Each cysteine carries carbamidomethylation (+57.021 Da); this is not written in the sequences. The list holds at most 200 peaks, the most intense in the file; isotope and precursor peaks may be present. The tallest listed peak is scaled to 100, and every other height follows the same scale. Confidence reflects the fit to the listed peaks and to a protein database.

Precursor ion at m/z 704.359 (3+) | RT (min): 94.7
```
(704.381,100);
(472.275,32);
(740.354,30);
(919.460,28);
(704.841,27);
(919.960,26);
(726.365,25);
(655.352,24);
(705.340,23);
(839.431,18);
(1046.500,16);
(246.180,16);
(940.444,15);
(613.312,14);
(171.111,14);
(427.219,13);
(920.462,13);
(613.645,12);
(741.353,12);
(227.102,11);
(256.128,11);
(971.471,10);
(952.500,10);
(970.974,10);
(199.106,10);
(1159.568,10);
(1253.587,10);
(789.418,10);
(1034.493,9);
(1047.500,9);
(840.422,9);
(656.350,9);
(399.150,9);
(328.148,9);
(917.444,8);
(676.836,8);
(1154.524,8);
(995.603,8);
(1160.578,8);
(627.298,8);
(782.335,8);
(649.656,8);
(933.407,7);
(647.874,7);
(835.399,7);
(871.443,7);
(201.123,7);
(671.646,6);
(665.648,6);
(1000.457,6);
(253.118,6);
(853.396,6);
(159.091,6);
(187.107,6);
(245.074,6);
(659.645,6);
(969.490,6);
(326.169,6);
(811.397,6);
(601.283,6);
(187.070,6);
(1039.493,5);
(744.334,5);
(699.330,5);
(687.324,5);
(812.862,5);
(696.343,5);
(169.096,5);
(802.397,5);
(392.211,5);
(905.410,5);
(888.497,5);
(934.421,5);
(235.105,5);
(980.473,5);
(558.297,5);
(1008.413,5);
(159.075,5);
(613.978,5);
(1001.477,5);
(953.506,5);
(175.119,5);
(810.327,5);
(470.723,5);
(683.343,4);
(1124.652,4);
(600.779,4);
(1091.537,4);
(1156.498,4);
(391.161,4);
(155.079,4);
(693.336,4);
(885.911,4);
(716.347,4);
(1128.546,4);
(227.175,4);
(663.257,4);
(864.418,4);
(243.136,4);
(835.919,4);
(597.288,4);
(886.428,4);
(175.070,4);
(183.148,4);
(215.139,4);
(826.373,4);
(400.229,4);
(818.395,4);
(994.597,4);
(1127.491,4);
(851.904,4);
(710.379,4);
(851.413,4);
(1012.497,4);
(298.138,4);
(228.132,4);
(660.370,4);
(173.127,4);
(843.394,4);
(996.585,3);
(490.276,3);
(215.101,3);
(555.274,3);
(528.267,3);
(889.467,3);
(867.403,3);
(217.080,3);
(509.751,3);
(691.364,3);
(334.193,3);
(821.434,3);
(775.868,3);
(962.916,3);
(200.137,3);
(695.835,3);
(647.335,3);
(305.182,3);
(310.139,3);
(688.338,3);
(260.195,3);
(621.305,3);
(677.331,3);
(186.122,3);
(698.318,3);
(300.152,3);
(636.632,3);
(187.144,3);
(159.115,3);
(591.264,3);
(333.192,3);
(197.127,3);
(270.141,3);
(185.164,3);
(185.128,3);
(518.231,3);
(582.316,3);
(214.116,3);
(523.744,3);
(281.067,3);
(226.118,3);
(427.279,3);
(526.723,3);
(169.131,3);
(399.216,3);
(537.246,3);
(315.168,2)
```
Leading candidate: ADFENKPMILLVGQYSTGK (confidence 0.99)
Elemental formula: C95H151N23O29S | Intensity explained: 17% | Bonds covered: 12 of 18 | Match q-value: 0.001 | Observed mass: 2110.055 Da | Residues the ladder does not order: A1-D2, E4-P7, T17-K19
Peak annotations:
159.075 → a2
186.122 → y2-H2O
187.070 → b2
187.107 → y2-NH3
305.182 → y3
392.211 → y4
523.744 → b9^2
555.274 → y5
655.352 → y12^2
683.343 → y6
740.354 → y7
741.353 → y7 iso1
839.431 → y8
889.467 → y16^2
905.410 → a8
933.407 → b8
952.500 → y9
953.506 → y9 iso1
1046.500 → b9
1047.500 → b9 iso1
1159.568 → b10
1160.578 → b10 iso1

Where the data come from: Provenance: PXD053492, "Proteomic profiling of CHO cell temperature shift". Sample organism: Cricetulus griseus. Sample conditions: strain: CHO-K1 (monoclonal antibody producing); material: cells; medium: SFM-II; treatment: temperature shift to 31 °C. Proteolysis: trypsin. MS/MS on Orbitrap Eclipse, fragmentation by HCD.